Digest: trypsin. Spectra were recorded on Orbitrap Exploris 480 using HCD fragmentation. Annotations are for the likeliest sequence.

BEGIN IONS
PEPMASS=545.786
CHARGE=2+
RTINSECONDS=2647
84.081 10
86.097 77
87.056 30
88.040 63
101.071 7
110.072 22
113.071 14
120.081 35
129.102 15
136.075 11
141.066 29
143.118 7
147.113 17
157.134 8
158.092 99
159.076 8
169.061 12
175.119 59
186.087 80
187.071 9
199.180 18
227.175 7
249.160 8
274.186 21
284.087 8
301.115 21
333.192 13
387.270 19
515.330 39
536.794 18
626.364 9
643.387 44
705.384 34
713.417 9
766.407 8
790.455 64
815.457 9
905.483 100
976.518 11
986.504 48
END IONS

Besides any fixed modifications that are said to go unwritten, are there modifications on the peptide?
No, none to report.

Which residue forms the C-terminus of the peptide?
R (arginine).

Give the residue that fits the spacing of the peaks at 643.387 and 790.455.
A residue mass of 147.068, that of phenylalanine (F), matches the observed gap of 147.068.

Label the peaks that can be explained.
  175.12 y(1)+
  274.19 y(2)+
  387.27 y(3)+
  515.33 y(4)+
  643.39 y(5)+
  790.46 y(6)+
  905.48 y(7)+
  976.52 y(8)+
  186.09 b(2)+
  301.12 b(3)+
  626.36 y(5)-NH3+
  169.06 b(2)-NH3+
  284.09 b(3)-NH3+
  87.06 a(1)+
  158.09 a(2)+
  159.08 internal AD-CO
  187.07 internal AD
  86.10 L/I immonium
  88.04 D immonium
  101.07 Q immonium
  120.08 F immonium

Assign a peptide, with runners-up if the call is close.
NADFQQLVR 99%

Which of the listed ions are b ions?
b2 and b3.

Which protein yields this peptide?
Elongation factor Ts (tsf, A1B8E8), residues 85 to 93.